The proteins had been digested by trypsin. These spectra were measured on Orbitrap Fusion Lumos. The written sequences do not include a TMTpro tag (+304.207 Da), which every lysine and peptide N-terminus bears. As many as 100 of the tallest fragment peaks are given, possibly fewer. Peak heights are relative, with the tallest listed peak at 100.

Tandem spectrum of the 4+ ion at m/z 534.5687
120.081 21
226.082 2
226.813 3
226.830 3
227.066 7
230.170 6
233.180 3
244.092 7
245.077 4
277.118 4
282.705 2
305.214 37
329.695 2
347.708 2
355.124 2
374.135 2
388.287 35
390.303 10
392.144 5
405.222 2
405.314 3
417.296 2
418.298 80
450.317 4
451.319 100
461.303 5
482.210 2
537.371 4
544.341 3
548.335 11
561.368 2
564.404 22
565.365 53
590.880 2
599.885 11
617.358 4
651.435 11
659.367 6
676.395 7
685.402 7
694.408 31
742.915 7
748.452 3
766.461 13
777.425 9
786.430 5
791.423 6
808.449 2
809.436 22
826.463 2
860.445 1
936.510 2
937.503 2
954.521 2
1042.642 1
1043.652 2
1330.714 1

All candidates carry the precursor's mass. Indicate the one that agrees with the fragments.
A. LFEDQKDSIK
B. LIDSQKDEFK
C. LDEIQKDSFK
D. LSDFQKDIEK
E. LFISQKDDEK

A

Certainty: near certain, 99%
Peak labels:
Imm-F 120.08
int. ED-H2O 227.07
int. DQ 244.09
int. ED 245.08
int. FE 277.12
y2^2+ 282.71
whole tag 305.21
int. FED-H2O 374.14
a1 390.30
int. FED 392.14
b1 418.30
y1 451.32
a2 537.37
int. KD 548.34
int. QK 561.37
y2 564.40
b2 565.37
y5-H2O^2+ 590.88
y5^2+ 599.89
y3 651.44
b3-H2O 676.40
b6^2+ 685.40
b3 694.41
b7^2+ 742.92
y4-H2O 748.45
y4 766.46
b8-H2O^2+ 777.43
b8^2+ 786.43
b4-H2O 791.42
b4 809.44